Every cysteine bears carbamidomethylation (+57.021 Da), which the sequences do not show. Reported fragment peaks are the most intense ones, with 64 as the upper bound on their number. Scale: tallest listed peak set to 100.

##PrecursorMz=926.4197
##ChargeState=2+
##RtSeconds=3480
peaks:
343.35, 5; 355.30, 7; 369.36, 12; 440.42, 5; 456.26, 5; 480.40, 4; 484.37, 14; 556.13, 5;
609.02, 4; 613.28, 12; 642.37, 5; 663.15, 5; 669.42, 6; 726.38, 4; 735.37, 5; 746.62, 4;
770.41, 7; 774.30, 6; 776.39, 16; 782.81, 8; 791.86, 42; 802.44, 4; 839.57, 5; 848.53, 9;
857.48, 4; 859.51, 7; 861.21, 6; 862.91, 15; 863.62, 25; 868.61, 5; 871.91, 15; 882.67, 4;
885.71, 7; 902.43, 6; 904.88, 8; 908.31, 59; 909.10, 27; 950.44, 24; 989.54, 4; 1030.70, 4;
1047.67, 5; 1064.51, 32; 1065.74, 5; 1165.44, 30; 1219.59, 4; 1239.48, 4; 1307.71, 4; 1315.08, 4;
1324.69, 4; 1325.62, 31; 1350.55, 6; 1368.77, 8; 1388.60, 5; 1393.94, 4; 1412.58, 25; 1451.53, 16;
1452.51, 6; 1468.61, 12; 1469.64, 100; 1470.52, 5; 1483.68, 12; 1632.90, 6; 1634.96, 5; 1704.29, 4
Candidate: VGLIGSCTNSSYEDMGR(+6) 99%
Modified residues: a heavy SILAC label on R17
Formula: C68[13C]6H120N22O29S2
Calculated monoisotopic mass: 1850.8234 Da
Mass error: +0.8 ppm
Explained intensity: 59%
Backbone bonds with an ion: 13 of 16
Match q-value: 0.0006
Protein match: Aconitate hydratase, mitochondrial (Aco2, Q99KI0)
Location: 379-395
Protein's organism: Mus musculus
Peaks accounted for: 355.30 = a4, 369.36 = y3, 440.42 = b5, 484.37 = y4, 613.28 = y5, 669.42 = b7-H2O, 726.38 = y13-H2O²⁺, 735.37 = y13²⁺, 770.41 = b8-H2O, 776.39 = y6, 782.81 = y14-H2O²⁺, 791.86 = y14²⁺, 848.53 = y15²⁺, 902.43 = b9, 950.44 = y8, 989.54 = b10, 1064.51 = y9, 1165.44 = y10, 1239.48 = b12, 1307.71 = y11-H2O, 1325.62 = y11, 1368.77 = b13, 1412.58 = y12, 1451.53 = y13-H2O, 1469.64 = y13, 1470.52 = y13 M+1, 1483.68 = b14

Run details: organism=Mus musculus. Sample details: strain: TtT/GF; material: cultured cells; silac mix: vehicle (light) and TGFβ (heavy); fraction: fraction 4. The proteins underwent trypsin digestion. Instrument for these spectra: LTQ Orbitrap. Fragments were measured at unit resolution, so match them within 0.5 m/z.